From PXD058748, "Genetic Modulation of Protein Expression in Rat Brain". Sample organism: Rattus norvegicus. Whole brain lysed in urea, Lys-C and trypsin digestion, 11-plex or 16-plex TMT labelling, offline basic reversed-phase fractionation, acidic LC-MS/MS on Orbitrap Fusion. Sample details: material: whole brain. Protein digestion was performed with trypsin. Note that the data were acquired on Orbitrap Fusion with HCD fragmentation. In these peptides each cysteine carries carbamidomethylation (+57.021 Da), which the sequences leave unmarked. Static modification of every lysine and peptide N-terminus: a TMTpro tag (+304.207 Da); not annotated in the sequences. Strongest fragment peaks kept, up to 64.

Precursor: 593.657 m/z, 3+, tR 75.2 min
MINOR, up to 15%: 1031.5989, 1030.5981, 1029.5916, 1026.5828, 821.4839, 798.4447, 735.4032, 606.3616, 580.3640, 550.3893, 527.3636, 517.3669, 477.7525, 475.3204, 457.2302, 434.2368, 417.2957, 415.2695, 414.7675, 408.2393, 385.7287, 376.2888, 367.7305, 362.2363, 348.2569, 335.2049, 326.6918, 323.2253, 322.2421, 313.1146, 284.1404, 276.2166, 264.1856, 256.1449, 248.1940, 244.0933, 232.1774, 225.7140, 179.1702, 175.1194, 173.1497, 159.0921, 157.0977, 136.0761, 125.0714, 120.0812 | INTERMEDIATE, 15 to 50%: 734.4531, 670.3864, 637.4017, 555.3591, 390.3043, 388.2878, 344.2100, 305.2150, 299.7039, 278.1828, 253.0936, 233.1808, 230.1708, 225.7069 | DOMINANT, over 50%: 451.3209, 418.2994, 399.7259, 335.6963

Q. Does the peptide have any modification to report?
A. Negative.

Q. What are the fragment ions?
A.
y1: 451.3209
y2: 637.4017
y3: 734.4531
y3²⁺: 367.7305
y4: 821.4839
b1: 418.2994
b2: 555.3591
b2²⁺: 278.1828
b3: 670.3864
b3²⁺: 335.6963
b4: 798.4447
b4²⁺: 399.7259
b3-H2O²⁺: 326.6918
a1: 390.3043
a2: 527.3636
internal DQ: 244.0933
internal HD: 253.0936
internal PW-CO: 256.1449
internal PW: 284.1404
immonium W: 159.0921
intact tag: 305.2150

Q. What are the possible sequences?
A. LHDQCSPWK (prob. 99%)